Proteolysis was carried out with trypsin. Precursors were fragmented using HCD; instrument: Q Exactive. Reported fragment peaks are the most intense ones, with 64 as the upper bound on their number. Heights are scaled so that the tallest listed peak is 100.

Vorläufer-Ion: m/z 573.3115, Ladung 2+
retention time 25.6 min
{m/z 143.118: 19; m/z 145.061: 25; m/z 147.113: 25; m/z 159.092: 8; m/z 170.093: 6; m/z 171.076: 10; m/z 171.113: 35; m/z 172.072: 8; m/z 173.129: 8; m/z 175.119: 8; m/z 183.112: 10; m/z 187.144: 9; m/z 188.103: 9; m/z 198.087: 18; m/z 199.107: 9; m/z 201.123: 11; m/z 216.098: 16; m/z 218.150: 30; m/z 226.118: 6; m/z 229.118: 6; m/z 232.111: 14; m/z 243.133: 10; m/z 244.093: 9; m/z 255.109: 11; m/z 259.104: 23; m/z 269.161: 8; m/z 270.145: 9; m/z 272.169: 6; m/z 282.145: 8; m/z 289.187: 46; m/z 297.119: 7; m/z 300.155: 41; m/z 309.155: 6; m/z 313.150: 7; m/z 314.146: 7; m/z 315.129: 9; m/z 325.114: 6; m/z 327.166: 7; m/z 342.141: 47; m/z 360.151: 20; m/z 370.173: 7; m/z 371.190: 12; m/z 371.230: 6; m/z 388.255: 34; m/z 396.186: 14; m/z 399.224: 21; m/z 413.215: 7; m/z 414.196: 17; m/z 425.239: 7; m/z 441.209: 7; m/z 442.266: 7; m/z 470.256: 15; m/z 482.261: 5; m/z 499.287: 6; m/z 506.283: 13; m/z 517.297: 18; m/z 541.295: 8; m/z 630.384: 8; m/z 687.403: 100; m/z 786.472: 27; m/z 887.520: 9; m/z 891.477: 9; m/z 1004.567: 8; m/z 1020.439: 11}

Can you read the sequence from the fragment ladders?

The uncharged mass of the precursor at m/z 573.3115 (2+) is 1144.608 Da.

y-ion ladder, read starting at the C-terminus, from H2O plus a proton (19.018):
y1 147.113: +128.095 = K
y2 218.150: +71.037 = A
y3 289.187: +71.037 = A
y4 388.255: +99.068 = V
y5 517.297: +129.042 = E
y6 630.384: +113.087 = L/I
y7 687.403: +57.019 = G
y8 786.472: +99.069 = V
y9 887.520: +101.048 = T
From the end of the y ladder to the whole peptide (MH+): 258.10 = tentatively E + E

Beginning at a proton (1.007), read the b ions from the N-terminus:
b2 145.061: +144.054 = a gap that could be G + S
b3 259.104: +114.043 = N
b4 360.151: +101.047 = T

These singly charged ions give only part of the sequence: [gap 144.054]NTVGLEVAAK. Leu and Ile weigh the same, so both are written L.

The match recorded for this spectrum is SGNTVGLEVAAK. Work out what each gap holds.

144.054 Da is SG, whose residues add up to 144.053.
Total: 1144.609 Da calculated, 1144.608 Da from the precursor.

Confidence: 0.99
Fragment ions: 147.113 [y1]; 218.150 [y2]; 289.187 [y3]; 388.255 [y4]; 517.297 [y5]; 630.384 [y6]; 687.403 [y7]; 786.472 [y8]; 887.520 [y9]; 145.061 [b2]; 259.104 [b3]; 360.151 [b4]; 201.123 [y2-NH3]; 371.230 [y4-NH3]; 499.287 [y5-H2O]; 342.141 [b4-H2O]; 441.209 [b5-H2O]; 143.118 [int GL-CO]; 171.113 [int GL]; 172.072 [int GN]; 188.103 [int NT-CO]; 198.087 [int NT-H2O]; 216.098 [int NT]; 229.118 [int EV]; 243.133 [int LE]; 282.145 [int GLE-H2O]; 300.155 [int GLE]; 371.190 [int EVAA]; 399.224 [int VGLE]